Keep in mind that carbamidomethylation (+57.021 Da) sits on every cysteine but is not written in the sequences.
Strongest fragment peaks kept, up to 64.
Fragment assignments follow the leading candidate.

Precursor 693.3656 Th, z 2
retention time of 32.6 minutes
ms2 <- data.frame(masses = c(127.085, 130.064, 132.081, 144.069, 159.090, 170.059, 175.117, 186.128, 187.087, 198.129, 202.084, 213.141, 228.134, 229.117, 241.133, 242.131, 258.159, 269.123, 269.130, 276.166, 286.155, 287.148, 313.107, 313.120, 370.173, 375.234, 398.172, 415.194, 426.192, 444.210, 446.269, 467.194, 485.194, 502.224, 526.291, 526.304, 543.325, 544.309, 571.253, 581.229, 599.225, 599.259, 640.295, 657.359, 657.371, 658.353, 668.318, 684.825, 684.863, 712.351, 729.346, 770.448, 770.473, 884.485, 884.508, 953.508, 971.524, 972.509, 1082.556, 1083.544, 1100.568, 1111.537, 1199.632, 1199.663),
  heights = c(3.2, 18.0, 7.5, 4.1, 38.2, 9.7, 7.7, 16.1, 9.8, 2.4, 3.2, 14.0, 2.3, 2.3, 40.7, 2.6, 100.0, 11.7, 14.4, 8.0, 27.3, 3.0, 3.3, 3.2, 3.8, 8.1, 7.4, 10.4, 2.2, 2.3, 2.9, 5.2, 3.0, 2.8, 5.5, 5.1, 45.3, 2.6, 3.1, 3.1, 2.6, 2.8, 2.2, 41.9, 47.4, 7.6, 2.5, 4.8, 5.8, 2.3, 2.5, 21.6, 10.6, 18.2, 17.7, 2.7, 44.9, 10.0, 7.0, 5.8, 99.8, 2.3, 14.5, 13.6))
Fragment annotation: 159.090 (immonium W), 175.117 (y(1)), 202.084 (internal SN), 228.134 (internal NI), 229.117 (internal VE), 258.159 (a(2)), 276.166 (y(2)), 286.155 (b(2)), 375.234 (y(3)), 415.194 (b(3)), 444.210 (internal ESNI), 446.269 (y(4)), 502.224 (b(4)), 526.304 (y(5)-NH3), 543.325 (y(5)), 657.371 (y(6)), 729.346 (b(6)), 770.448 (y(7)), 884.485 (y(8)), 953.508 (y(9)-H2O), 971.524 (y(9)), 1082.556 (y(10)-H2O), 1083.544 (y(10)-NH3), 1100.568 (y(10)), 1199.632 (y(11))
Interpretation: WVESNINPAVTR - very high, 99%
Formula: C61H96N18O19; Precursor error: +4.9 ppm; Intensity explained: 62%; Bond coverage: 11 of 11; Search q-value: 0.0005; Precursor neutral mass: 1384.717 Da

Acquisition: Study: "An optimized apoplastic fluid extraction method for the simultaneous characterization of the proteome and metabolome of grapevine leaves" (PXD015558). This one is from Vitis vinifera. Sample details: material: leaf apoplastic fluid; extract: apoplastic proteins, methanol/ammonium acetate precipitated, in-gel trypsin digest. Digested with trypsin. Note that the instrument was TripleTOF 6600.